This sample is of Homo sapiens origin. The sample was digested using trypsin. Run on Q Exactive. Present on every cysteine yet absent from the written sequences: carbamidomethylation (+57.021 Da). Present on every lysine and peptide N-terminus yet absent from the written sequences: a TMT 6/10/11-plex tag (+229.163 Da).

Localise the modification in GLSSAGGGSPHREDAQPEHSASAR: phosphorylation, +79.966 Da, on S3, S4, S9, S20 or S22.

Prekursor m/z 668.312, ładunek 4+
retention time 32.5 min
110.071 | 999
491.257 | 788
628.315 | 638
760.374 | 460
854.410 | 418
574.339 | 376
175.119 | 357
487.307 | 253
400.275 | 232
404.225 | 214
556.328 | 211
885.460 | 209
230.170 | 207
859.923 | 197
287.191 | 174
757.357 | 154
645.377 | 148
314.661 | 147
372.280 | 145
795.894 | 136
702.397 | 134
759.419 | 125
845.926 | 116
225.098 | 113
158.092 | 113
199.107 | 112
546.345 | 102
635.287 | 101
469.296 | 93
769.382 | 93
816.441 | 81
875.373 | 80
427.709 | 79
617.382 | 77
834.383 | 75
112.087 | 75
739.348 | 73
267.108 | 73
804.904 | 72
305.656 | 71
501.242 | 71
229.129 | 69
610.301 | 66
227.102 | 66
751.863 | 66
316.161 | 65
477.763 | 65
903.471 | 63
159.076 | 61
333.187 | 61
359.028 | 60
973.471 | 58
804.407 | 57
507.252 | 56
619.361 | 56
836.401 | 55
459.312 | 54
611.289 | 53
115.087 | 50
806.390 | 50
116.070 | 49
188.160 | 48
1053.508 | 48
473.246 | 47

The modification is placed on S9, which gives GLSSAGGGS(+79.97)PHREDAQPEHSASAR. The ions b4 at 574.339, b5 at 645.377 and b6 at 702.397 fit S9 and not S4. Ion(s) b3 at 487.307, b4 at 574.339 and b5 at 645.377: match for S9, no match for S3. With the modification on S9 there is a fit to y5 at 491.257, y6 at 628.315 and y8 at 854.410; with it on S20 there is not.

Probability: 0.99
Explained peaks: Imm-H 110.071; Imm-R-NH3 112.087; y1-NH3 158.092; int. SA 159.076; y1 175.119; int. PE-CO 199.107; int. HS 225.098; int. PE 227.102; y2-NH3 229.129; cleaved tag 230.170; int. EH 267.108; b1 287.191; y6-H2O²⁺ 305.656; y6²⁺ 314.661; y3-NH3 316.161; y3 333.187; a2 372.280; b2 400.275; y4 404.225; y8²⁺ 427.709; a3 459.312; b3-H2O 469.296; y5-H2O 473.246; b3 487.307; y5 491.257; a4 546.345; b4-H2O 556.328; b4 574.339; y6-H2O 610.301; y6-NH3 611.289; a5 617.382; y6 628.315; int. PHRED 635.287; b5 645.377; b6 702.397; y7-H2O 739.348; y7 757.357; b7 759.419; b14-H3PO4²⁺ 760.374; b15-H3PO4²⁺ 795.894; b8 816.441; y8-H2O 836.401; y8 854.410; b16-H3PO4²⁺ 859.923; b9-H3PO4 885.460; y10 1053.508